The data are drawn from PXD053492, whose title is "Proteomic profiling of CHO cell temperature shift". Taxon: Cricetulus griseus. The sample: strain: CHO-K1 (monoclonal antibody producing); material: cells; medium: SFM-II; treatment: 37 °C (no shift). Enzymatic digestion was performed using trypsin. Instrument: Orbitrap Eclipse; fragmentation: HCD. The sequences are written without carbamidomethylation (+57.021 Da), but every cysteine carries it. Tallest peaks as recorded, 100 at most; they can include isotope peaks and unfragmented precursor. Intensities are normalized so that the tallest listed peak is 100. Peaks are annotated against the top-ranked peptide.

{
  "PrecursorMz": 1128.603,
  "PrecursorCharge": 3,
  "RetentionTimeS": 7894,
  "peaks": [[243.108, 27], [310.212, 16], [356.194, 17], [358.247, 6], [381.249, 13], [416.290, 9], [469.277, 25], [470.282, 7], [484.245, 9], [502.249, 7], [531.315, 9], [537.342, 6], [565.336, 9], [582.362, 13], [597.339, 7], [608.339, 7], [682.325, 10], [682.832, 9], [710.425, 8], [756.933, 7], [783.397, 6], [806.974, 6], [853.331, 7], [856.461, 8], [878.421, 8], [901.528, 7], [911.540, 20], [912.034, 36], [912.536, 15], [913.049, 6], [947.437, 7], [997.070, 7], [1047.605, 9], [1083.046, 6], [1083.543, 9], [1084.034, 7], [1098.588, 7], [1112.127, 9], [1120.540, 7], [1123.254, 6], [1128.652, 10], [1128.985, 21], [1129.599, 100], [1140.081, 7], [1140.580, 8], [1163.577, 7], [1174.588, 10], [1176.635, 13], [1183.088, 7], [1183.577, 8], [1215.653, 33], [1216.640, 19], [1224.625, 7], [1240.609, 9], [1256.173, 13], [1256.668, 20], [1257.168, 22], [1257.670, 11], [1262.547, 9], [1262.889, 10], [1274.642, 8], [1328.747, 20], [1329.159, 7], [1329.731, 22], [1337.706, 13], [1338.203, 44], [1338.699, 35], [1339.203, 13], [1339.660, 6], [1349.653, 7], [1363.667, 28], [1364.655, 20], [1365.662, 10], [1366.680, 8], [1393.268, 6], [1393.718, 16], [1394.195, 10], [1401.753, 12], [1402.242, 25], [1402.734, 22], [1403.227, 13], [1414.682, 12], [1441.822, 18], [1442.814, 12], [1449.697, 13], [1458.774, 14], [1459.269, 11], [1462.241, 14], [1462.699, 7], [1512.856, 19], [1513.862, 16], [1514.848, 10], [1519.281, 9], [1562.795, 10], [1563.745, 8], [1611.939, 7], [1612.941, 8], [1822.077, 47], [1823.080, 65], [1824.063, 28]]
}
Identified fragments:
- y4, 416.290
- y5 +D, 531.315
- y8 +ELK, 901.528
- y11 +GEQ, 1215.653
- y11 2+, 608.339
- y12 +I, 1328.747
- y13 +I, 1441.822
- y14 +A, 1512.856
- y14 2+, 756.933
- y15 +V, 1611.939
- y17 +PL, 1822.077
- y17 2+, 911.540
- y23 2+, 1256.173
- y24 2+ +Y, 1337.706
- y25 2+ +Q, 1401.753
- b4, 469.277
- b5 +L, 582.362
- b6 +Q, 710.425
- b12, 1449.697
- b28 2+, 1562.795
- b5-NH3, 565.336
- b7-NH3, 856.461
- internal PLV, 310.212
- internal LNQ, 356.194
- internal GIPL, 381.249
- b4 M+1, 470.282
- y17 2+ M+1, 912.034
- y17 2+ M+2, 912.536
- y23 2+ M+1, 1256.668
- y23 2+ M+2, 1257.168
- y23 2+ M+3, 1257.670
- y13 M+1, 1442.814
- y14 M+1, 1513.862
- y15 M+1, 1612.941
- y17 M+1, 1823.080
Shortlist:
1. LLNQLQYCEETGIPLVAIIGEQELKDGVIK | 99%
Elemental formula: C151H251N37O48S | Monoisotopic mass: 3382.8058 Da | Matched intensity: 41% | Cleavages seen: 15 of 29